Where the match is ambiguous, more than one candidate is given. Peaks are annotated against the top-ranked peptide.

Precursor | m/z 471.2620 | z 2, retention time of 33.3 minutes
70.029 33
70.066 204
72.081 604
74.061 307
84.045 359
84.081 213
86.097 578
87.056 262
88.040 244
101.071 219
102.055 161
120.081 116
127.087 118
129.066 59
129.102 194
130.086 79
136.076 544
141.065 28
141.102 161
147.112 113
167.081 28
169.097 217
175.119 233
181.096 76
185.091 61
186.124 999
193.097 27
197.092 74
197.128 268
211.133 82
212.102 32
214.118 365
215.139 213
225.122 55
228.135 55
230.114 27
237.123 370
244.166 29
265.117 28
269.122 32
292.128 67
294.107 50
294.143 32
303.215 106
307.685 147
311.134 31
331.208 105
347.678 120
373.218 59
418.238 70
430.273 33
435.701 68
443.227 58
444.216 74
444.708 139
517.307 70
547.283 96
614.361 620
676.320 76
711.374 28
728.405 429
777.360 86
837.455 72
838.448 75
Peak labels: {"P immonium": 70.07, "V immonium": 72.08, "a1": 87.06, "y1": 175.12, "a2": 186.12, "b2-NH3": 197.09, "b2": 214.12, "y6++": 307.69, "b3-NH3": 311.13, "y3": 331.21, "y4": 430.27, "y5": 517.31, "y6": 614.36, "y7-NH3": 711.37, "y7": 728.41}
Best match: NVNPSVGVR, probability 0.99
Elemental formula: C39H68N14O13
Precursor mass error: +0.4 ppm
Intensity explained: 40%
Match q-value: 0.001
Measured neutral mass: 940.509 Da
Order taken from the database: N1-V2, G7-V8

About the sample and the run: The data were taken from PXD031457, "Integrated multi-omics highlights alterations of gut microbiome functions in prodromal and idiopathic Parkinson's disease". Digested with trypsin. Mass spectrometer used: Q Exactive HF.